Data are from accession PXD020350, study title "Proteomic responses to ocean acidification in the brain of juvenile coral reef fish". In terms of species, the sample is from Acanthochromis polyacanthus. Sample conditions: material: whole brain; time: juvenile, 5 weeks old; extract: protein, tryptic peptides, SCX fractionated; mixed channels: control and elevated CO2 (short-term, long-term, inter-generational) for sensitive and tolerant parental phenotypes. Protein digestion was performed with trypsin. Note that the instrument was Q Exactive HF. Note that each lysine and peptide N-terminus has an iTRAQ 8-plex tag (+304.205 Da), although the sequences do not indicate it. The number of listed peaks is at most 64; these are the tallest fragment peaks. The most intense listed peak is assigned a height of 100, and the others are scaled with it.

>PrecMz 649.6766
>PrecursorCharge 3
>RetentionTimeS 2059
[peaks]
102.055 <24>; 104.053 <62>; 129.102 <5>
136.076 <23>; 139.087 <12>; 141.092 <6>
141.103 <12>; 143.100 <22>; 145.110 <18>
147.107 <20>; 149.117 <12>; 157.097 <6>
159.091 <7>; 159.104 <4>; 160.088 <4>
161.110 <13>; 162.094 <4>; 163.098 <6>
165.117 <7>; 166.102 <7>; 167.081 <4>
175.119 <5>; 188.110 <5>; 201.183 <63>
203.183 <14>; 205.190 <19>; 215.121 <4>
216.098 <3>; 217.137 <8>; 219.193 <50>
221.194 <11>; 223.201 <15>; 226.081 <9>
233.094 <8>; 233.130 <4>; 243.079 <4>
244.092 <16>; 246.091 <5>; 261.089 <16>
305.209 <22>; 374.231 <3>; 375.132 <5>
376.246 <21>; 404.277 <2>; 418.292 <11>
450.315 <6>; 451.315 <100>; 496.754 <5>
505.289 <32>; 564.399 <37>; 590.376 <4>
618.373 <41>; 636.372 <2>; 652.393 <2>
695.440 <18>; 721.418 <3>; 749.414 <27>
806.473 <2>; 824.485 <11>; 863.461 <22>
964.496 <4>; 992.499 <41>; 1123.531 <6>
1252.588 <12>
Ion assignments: {"Imm-E": 102.055, "Imm-M": 104.053, "int NE-CO": 216.098, "int NE-H2O": 226.081, "int EM-CO": 233.094, "int EM-H2O": 243.079, "int NE": 244.092, "int MN": 246.091, "int EM": 261.089, "tag ion": 305.209, "int MNE": 375.132, "b1": 376.246, "y1": 451.315, "b2": 505.289, "y2": 564.399, "a3": 590.376, "b3": 618.373, "y3": 695.440, "a4": 721.418, "b4": 749.414, "y4-H2O": 806.473, "y4": 824.485, "b5": 863.461, "a6": 964.496, "b6": 992.499, "b7": 1123.531, "b8": 1252.588}
Likeliest peptide: AELMNEMEMLK 99%
PTMs: only the fixed ones; Monoisotopic mass: 1946.0137 Da; Error: -2.9 ppm; Intensity explained: 57%; Bond coverage: 10 of 10; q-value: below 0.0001; Precursor neutral mass: 1946.008 Da; Residues the ladder does not order: none